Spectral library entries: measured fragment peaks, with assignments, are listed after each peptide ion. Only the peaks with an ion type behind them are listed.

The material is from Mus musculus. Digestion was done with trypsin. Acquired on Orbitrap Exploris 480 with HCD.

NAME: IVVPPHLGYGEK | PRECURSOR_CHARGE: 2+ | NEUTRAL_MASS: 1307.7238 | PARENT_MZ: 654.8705
    499.26/999 "y9 2+"
    997.51/877 "y9"
    213.16/797 "b2"
    900.47/358 "y8"
    185.16/348 "a2"
    136.08/289 "Imm-Y"
    803.41/203 "y7"
    1096.58/158 "y10"
    450.73/117 "y8 2+"
    402.20/113 "y7 2+"
    548.79/106 "y10 2+"
    129.10/106 "y1-H2O"
    147.11/85 "y1"
    312.23/69 "b3"
    666.35/66 "y6"
    553.26/52 "y5"
    197.13/42 "int. VP"
    169.13/42 "int. VP-CO"
    110.07/41 "Imm-H"
    130.09/40 "y1-NH3"
END
Confidence: confident, 99%

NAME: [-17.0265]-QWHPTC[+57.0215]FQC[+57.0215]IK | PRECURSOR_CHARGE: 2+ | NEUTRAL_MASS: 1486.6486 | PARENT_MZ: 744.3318
    1053.49/999 "y8"
    110.07/576 "Imm-H"
    435.18/547 "b3"
    407.18/269 "a3"
    147.11/138 "y1"
    595.78/115 "y9 2+"
    956.44/105 "y7"
    129.10/99 "y1-H2O"
    527.25/84 "y8 2+"
    1068.44/82 "b8"
    130.09/78 "y1-NH3"
    420.23/77 "y3"
    133.04/76 "Imm-C(cam)"
    735.34/71 "precursor-H2O 2+"
    1228.46/68 "b9"
    855.40/65 "y6"
    120.08/65 "Imm-F"
    695.35/61 "y5"
    940.38/60 "b7"
    794.30/59 "int. PTC[+57.0215]FQC[+57.0215]"
    793.30/58 "b6"
    260.20/55 "y2"
    586.77/51 "y9-H2O 2+"
    587.26/42 "y9-NH3 2+"
    1035.46/41 "y8-H2O"
    1341.54/37 "b10"
    548.28/37 "y4"
    1036.45/36 "y8-NH3"
    679.82/29 "y10-H2O 2+"
END
Confidence: confident, 99%

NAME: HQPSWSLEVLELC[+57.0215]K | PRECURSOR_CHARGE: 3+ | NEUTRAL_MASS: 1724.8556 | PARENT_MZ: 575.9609
    662.35/999 "y5"
    890.47/773 "y7"
    761.42/740 "y6"
    549.26/701 "y4"
    147.11/697 "y1"
    723.32/577 "b6"
    266.13/546 "b2"
    965.45/540 "b8"
    836.42/521 "b7"
    307.15/487 "y2"
    705.32/442 "b6-H2O"
    450.21/336 "b4"
END
Confidence: confident, 99%

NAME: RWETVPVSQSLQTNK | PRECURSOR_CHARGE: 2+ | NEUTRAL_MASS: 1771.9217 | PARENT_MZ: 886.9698
    672.35/999 "b5"
    878.46/591 "precursor-NH3 2+"
    1101.60/508 "y10"
    1283.67/357 "b11"
    868.48/355 "b7"
    362.20/352 "y3"
    129.10/320 "y1-H2O"
    1084.57/319 "y10-NH3"
    1411.75/309 "b12"
    1083.58/262 "y10-H2O"
    1170.60/234 "b10"
    261.16/232 "y2"
    877.97/227 "precursor-H2O 2+"
    147.11/169 "y1"
    1153.56/133 "b10-NH3"
    644.35/119 "a5"
    955.51/116 "b8"
    412.22/116 "int. PVSQ"
    690.38/110 "y6"
    769.40/102 "b6"
    473.23/102 "y4-NH3"
END
Confidence: confident, 99%

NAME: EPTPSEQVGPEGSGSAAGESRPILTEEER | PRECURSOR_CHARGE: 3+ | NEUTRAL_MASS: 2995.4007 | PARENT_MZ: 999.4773
    1065.02/999 "y21 2+"
    890.43/337 "y26 3+"
    1114.55/320 "y22 2+"
    1036.50/285 "y20 2+"
    850.39/153 "b8-H2O"
    1335.15/151 "y26 2+"
    1178.58/142 "y23 2+"
    442.19/111 "int. PSEQ"
    923.45/109 "y18 2+"
    751.33/92 "b7-H2O"
    623.27/69 "b6-H2O"
    494.23/67 "b5-H2O"
    541.26/62 "int. PSEQV"
    1170.06/58 "y23-NH3 2+"
    1243.10/58 "y24 2+"
    1286.62/47 "y25 2+"
    314.13/47 "int. PSE"
    1385.68/46 "y27 2+"
    993.48/45 "precursor-H2O 3+"
    708.36/42 "y12 2+"
    304.16/38 "y2"
    640.29/37 "int. PTPSEQ"
    868.41/36 "b8"
    894.94/33 "y17 2+"
    743.88/32 "y13 2+"
    199.11/28 "a2"
    310.14/27 "b3-H2O"
    328.15/24 "b3"
    925.42/23 "b9"
    1056.00/23 "y21-H2O 2+"
    175.12/22 "y1"
    641.29/21 "b6"
END
Confidence: confident, 99%